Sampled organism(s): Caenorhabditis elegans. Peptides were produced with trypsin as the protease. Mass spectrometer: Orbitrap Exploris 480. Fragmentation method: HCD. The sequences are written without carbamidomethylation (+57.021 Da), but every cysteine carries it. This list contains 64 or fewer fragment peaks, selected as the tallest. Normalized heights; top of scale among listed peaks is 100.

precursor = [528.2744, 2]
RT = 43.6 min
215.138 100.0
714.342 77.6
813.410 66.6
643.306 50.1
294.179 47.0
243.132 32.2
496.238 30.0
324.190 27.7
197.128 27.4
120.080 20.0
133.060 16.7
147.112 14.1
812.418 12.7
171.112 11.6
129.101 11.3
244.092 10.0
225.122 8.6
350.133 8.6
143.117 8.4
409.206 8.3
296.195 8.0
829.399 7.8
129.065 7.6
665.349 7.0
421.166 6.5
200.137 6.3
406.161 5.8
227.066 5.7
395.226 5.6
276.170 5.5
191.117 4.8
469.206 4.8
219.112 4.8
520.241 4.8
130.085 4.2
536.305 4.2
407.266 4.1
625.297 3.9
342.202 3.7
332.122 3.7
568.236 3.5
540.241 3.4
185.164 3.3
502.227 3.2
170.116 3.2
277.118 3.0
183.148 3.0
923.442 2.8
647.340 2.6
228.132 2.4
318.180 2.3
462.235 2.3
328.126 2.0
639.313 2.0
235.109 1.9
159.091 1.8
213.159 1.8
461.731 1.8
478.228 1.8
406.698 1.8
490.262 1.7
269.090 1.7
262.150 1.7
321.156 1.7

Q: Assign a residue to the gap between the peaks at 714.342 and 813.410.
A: The interval measures 99.068 and matches valine (V), residue mass 99.068.

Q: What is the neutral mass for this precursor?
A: 1054.534 Da. Working: subtract the proton mass 1.00728 from the m/z, then multiply by 2.

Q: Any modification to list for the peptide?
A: No, nothing to report.

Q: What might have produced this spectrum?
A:
1. EIVAFSDFK (99%)

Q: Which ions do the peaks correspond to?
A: 147.112 -> y1; 294.179 -> y2; 409.206 -> y3; 496.238 -> y4; 643.306 -> y5; 714.342 -> y6; 813.410 -> y7; 243.132 -> b2; 342.202 -> b3; 647.340 -> b6; 129.101 -> y1-H2O; 130.085 -> y1-NH3; 276.170 -> y2-H2O; 478.228 -> y4-H2O; 625.297 -> y5-H2O; 225.122 -> b2-H2O; 324.190 -> b3-H2O; 395.226 -> b4-H2O; 215.138 -> a2; 143.117 -> internal VA-CO; 171.112 -> internal VA; 185.164 -> internal IV-CO; 191.117 -> internal AF-CO; 213.159 -> internal IV; 219.112 -> internal AF; 235.109 -> internal FS; 318.180 -> internal VAF; 332.122 -> internal FSD-H2O; 350.133 -> internal FSD; 421.166 -> internal AFSD; 120.080 -> imm. F

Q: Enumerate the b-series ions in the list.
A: b2, b3 and b6.

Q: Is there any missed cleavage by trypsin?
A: Count: 0.